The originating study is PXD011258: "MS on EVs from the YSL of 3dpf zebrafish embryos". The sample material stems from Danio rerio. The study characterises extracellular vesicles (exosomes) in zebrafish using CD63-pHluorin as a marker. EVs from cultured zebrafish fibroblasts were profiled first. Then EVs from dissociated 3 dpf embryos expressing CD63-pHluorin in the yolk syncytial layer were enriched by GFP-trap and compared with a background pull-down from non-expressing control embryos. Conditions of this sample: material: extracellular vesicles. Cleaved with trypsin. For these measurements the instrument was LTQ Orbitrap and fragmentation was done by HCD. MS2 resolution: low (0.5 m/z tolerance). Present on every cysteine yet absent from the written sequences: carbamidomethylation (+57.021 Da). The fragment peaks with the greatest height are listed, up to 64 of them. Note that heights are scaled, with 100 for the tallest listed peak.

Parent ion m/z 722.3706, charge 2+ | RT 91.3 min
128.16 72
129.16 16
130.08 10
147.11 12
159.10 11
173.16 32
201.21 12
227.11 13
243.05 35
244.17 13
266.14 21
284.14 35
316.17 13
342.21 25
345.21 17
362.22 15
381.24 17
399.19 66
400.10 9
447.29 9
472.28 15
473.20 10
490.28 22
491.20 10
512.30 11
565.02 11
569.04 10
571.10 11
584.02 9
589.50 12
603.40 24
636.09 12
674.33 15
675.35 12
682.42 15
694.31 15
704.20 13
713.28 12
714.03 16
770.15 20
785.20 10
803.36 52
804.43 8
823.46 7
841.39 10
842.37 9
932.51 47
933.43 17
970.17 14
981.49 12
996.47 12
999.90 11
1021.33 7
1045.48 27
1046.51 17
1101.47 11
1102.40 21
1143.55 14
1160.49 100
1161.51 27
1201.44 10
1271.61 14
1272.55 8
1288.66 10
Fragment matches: y1 147.11, y3 362.22, y4 490.28, y5 603.40, y6 674.33, y7 803.36, y8 932.51, y9 1045.48, y10 1160.49, y11 1288.66, b2 284.14, b3 399.19, b4 512.30, b7 841.39, y10-NH3 1143.55, y11-NH3 1271.61, b2-H2O 266.14, b3-H2O 381.24, b7-H2O 823.46, a1 128.16, precursor-H2O++ 713.28, b3 iso1 400.10, y7 iso1 804.43, y8 iso1 933.43, y9 iso1 1046.51, y10 iso1 1161.51, y11-NH3 iso1 1272.55
Candidates, best first:
- [Acetyl]-LQDLEEALQQSK, probability 0.80
- other, probability 0.20
Observed mass: 1442.727 Da